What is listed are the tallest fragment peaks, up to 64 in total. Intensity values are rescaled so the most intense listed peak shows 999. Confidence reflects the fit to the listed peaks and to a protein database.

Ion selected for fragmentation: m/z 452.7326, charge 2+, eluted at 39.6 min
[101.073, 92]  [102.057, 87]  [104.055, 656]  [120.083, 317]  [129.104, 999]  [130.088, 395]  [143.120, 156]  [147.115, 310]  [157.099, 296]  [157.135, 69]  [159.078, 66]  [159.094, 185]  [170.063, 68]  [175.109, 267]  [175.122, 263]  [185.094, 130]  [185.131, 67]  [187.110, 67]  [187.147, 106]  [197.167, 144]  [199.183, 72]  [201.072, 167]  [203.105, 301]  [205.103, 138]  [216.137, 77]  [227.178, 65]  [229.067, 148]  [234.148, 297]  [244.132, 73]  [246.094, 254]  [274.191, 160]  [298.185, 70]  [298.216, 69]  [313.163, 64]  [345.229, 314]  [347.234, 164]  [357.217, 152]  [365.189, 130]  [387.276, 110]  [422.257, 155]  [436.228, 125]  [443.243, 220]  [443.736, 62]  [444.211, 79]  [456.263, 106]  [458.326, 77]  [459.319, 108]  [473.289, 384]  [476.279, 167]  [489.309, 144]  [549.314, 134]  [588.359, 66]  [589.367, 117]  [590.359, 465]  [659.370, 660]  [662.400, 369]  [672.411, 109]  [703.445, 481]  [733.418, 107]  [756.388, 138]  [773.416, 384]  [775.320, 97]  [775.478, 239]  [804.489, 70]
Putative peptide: MNWQAVR
Probability correct: 99%
Modified residues: none
Precursor error: +13.4 ppm
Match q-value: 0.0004
Taxon: Leuconostoc gelidum
Peak identities: 101.073 (immonium Q), 104.055 (immonium M), 159.094 (immonium W), 175.122 (y1), 229.067 (b2-NH3), 246.094 (b2), 274.191 (y2), 345.229 (y3), 456.263 (y4-NH3), 473.289 (y4), 659.370 (y5), 756.388 (y6-NH3), 773.416 (y6)
Looks chimeric with: TTLTAAISK, charge 2, m/z 453.27; its peaks: 147.115 (y1), 203.105 (b2), 234.148 (y2), 347.234 (y3), 489.309 (y5), 590.359 (y6), 703.445 (y7), 804.489 (y8)

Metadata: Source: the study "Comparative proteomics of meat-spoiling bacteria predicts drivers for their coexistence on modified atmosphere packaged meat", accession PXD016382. Protease: trypsin. Recorded with HCD fragmentation (instrument: Q Exactive HF-X).